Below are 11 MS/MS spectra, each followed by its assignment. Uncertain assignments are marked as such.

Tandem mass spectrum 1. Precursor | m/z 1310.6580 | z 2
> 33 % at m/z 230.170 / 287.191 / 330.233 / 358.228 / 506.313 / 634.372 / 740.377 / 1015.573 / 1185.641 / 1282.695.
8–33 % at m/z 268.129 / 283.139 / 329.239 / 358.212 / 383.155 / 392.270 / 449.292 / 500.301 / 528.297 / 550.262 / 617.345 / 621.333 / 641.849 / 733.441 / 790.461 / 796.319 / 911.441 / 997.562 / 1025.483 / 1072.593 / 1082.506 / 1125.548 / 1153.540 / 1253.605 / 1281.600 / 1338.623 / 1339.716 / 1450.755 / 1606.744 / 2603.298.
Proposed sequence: unassigned

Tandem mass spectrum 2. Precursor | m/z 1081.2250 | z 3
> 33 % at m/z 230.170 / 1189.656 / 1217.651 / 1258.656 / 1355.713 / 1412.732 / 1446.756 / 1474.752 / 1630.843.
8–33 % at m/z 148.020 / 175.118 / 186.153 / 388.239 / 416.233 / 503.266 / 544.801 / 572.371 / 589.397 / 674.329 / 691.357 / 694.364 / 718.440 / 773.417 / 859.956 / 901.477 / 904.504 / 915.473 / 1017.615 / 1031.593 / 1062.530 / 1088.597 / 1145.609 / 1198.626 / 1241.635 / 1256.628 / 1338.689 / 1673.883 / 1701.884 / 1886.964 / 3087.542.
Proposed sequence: (tmt)-GESGNK(tmt)GEP(ox)GSVGAQGPP(ox)GPSGEEGK(tmt)R
Probability: 0.70
Could also be: something else [0.30]
Explained peaks: {"y1": 175.118, "y3": 589.397, "y4": 718.440, "y6": 904.504, "y9": 1145.609, "y10": 1258.656, "y11": 1355.713, "y12": 1412.732, "b2": 416.233, "b3": 503.266, "b5": 674.329, "b6": 1031.593, "b8": 1217.651, "b10++": 694.364, "b11": 1474.752, "b13": 1630.843, "b14": 1701.884, "b15++": 915.473, "b16": 1886.964, "y3-NH3": 572.371, "y10-NH3": 1241.635, "y11-NH3": 1338.689, "a2": 388.239, "a8": 1189.656, "a11": 1446.756, "a14": 1673.883, "intact tag": 230.170}

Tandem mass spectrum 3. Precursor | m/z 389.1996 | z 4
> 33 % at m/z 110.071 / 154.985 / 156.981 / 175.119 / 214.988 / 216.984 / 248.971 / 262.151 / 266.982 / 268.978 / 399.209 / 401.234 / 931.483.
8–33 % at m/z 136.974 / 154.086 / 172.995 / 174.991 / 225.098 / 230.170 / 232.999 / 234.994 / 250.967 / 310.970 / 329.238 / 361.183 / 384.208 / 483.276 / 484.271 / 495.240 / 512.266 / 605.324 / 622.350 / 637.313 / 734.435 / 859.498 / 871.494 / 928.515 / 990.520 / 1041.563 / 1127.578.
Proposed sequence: no peptide assigned

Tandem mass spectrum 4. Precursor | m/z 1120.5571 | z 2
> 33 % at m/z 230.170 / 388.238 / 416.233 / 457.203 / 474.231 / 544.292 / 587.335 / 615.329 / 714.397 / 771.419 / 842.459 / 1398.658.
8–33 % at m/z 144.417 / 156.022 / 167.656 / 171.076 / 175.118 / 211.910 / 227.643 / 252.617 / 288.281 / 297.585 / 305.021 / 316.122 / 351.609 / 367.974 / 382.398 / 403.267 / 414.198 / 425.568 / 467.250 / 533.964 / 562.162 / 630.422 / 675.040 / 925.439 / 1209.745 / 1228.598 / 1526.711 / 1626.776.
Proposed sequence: (tmt)-GEAGAVGAP(ox)GSAGASGPGGLP(ox)GER
Probability: 0.30
Could also be: (tmt)-GEAGAVGAPGSAGASGP(ox)GGLP(ox)GER [0.05]; something else [0.65]
The doubt is over which residue is modified.
Explained peaks for the first candidate: {"y1": 175.118, "y4": 474.231, "y14": 1228.598, "y16": 1398.658, "y18": 1526.711, "b2": 416.233, "b4": 544.292, "b5": 615.329, "b6": 714.397, "b7": 771.419, "b8": 842.459, "y4-NH3": 457.203, "y10-NH3": 925.439, "a2": 388.238, "a5": 587.335, "internal P(ox)G": 171.076, "intact tag": 230.170}

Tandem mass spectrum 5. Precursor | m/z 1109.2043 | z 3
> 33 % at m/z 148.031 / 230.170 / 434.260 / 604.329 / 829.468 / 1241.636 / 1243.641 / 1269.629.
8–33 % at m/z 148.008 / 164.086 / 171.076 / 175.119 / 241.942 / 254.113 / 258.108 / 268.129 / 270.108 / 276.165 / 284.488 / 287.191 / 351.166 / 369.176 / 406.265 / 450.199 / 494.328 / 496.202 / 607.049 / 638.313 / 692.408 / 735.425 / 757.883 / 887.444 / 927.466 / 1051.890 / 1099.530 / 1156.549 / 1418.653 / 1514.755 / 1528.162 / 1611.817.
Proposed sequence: (tmt)-GFP(ox)GP(ox)P(ox)GPDGLP(ox)GSMGPP(ox)GTP(ox)SVDHGFLVTR
Probability: 0.35
Could also be: something else [0.65]
Explained peaks: {"y1": 175.119, "y2": 276.165, "y6": 692.408, "y7": 829.468, "y11": 1243.641, "y14": 1514.755, "y14++": 757.883, "y15": 1611.817, "b1": 287.191, "b2": 434.260, "b4": 604.329, "b7": 887.444, "b9": 1099.530, "b10": 1156.549, "b11": 1269.629, "y8-NH3": 927.466, "a2": 406.265, "a11": 1241.636, "internal P(ox)G": 171.076, "internal P(ox)GS": 258.108, "internal P(ox)GP": 268.129, "internal GPD": 270.108, "internal PP(ox)GT": 369.176, "internal P(ox)P(ox)GPD": 496.202, "intact tag": 230.170}

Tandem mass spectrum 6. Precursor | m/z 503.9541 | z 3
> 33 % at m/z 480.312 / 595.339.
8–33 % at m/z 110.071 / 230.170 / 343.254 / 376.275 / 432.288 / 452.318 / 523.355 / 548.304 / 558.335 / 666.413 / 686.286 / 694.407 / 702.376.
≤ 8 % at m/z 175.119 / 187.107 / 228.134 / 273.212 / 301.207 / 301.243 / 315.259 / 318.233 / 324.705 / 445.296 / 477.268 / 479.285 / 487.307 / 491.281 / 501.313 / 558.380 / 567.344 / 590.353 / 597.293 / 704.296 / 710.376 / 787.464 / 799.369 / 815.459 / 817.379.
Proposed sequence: (tmt)-AW(kyn)GPGLHGGIVGR
Probability: 0.90
Explained peaks: {"y1": 175.119, "y5": 501.313, "y6": 558.335, "b1": 301.207, "b2": 491.281, "b3": 548.304, "b5": 702.376, "b6": 815.459, "a1": 273.212, "a6": 787.464, "H immonium": 110.071, "intact tag": 230.170}

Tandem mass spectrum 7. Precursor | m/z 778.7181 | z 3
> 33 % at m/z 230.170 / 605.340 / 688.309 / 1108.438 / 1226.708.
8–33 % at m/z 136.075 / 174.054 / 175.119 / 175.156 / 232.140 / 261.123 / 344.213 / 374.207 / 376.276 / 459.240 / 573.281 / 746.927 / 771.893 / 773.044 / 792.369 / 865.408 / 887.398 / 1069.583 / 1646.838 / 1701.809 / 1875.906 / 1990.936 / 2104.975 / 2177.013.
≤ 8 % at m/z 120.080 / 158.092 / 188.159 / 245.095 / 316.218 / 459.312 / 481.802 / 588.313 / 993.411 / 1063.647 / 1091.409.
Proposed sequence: (tmt)-NDNDSW(diox)DYTK(tmt)PYLGR
Probability: 0.85
Could also be: something else [0.15]
Explained peaks: {"y1": 175.119, "y2": 232.140, "y5": 605.340, "y6++": 481.802, "y7": 1063.647, "y8": 1226.708, "y11": 1646.838, "y13": 1875.906, "y14": 1990.936, "b1": 344.213, "b2": 459.240, "b3": 573.281, "b4": 688.309, "b6": 993.411, "b7": 1108.438, "b10++": 865.408, "y1-NH3": 158.092, "y5-NH3": 588.313, "y10-NH3++": 771.893, "b7-NH3": 1091.409, "a1": 316.218, "prec-NH3+++": 773.044, "internal PY": 261.123, "internal PYL": 374.207, "internal TK(tmt)": 459.312, "Y immonium": 136.075, "intact tag": 230.170}

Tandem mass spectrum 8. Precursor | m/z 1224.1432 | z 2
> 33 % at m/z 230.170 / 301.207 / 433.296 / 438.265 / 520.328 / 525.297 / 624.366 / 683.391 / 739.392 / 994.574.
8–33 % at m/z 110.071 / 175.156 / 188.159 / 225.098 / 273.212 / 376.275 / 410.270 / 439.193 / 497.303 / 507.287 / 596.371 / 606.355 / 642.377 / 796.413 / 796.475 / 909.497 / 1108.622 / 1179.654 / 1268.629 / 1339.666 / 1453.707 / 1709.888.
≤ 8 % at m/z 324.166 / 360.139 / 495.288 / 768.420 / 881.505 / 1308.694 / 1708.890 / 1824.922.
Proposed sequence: (tmt)-AHSVN(deam)GITEEANPTIYSGK(tmt)
Probability: 0.99
Explained peaks: {"y1": 376.275, "y2": 433.296, "y3": 520.328, "y4": 683.391, "y5": 796.475, "y7": 994.574, "y8": 1108.622, "y9": 1179.654, "y10": 1308.694, "y14": 1708.890, "b1": 301.207, "b2": 438.265, "b3": 525.297, "b4": 624.366, "b5": 739.392, "b6": 796.413, "b7": 909.497, "b10": 1268.629, "b11": 1339.666, "b12": 1453.707, "b3-H2O": 507.287, "b4-H2O": 606.355, "a1": 273.212, "a2": 410.270, "a3": 497.303, "a4": 596.371, "a6": 768.420, "a7": 881.505, "internal HS": 225.098, "internal HSV": 324.166, "internal TEE": 360.139, "internal HSVN(deam)": 439.193, "H immonium": 110.071, "intact tag": 230.170}

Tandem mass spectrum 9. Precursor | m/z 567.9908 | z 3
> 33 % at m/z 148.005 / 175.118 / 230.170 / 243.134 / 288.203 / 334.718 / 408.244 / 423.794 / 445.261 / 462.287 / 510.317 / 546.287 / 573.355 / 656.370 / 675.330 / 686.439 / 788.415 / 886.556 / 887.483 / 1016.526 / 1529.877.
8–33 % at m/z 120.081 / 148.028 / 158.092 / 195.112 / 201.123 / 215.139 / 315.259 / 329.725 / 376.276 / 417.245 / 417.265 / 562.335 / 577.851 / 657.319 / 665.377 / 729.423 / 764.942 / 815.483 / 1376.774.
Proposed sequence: NTK(tmt)IEVLEEELR
Probability: 0.99
Explained peaks: {"y1": 175.118, "y2": 288.203, "y3": 417.245, "y4": 546.287, "y5": 675.330, "y6": 788.415, "y7": 887.483, "y8": 1016.526, "b3": 573.355, "b4": 686.439, "b5": 815.483, "b5++": 408.244, "y1-NH3": 158.092, "y5-H2O": 657.319, "b4-H2O++": 334.718, "internal IE-CO": 215.139, "internal IE": 243.134, "intact tag": 230.170}

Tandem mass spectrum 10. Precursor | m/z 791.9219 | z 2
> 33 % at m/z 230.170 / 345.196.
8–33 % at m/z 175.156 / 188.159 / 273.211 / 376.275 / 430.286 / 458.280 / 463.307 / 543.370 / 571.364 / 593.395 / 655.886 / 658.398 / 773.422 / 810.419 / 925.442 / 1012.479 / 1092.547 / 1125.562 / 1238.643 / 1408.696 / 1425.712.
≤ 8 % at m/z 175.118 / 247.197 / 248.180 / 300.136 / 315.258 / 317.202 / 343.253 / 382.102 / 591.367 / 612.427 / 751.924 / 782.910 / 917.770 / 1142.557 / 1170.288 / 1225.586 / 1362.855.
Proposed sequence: (tmt)-DLISDW(diox)ESK(tmt)
Probability: 0.90
Explained peaks: {"y1": 376.275, "y2": 463.307, "y4": 810.419, "y5": 925.442, "y6": 1012.479, "y7": 1125.562, "y8": 1238.643, "b1": 345.196, "b2": 458.280, "b3": 571.364, "b4": 658.398, "b5": 773.422, "a1": 317.202, "a2": 430.286, "a3": 543.370, "prec-H2O++": 782.910, "intact tag": 230.170}

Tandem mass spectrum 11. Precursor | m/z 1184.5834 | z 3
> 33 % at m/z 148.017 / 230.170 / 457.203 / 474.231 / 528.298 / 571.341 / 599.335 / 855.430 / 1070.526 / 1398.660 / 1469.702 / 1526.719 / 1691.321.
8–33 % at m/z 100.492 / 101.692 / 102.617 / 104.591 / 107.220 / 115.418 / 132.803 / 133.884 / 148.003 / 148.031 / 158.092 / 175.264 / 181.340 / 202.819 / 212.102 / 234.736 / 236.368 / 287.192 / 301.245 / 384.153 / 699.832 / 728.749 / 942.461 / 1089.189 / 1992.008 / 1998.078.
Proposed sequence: unidentified

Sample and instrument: Derived from Mus musculus. Ex vivo enhanced RNA interactome capture (eRIC) was used to define the RNA-bound proteomes of mouse brain, kidney and liver, comparing UV-crosslinked organ cryosections with non-crosslinked controls and with the total proteome input. Proteins were digested with trypsin. Acquired on Orbitrap Fusion Lumos.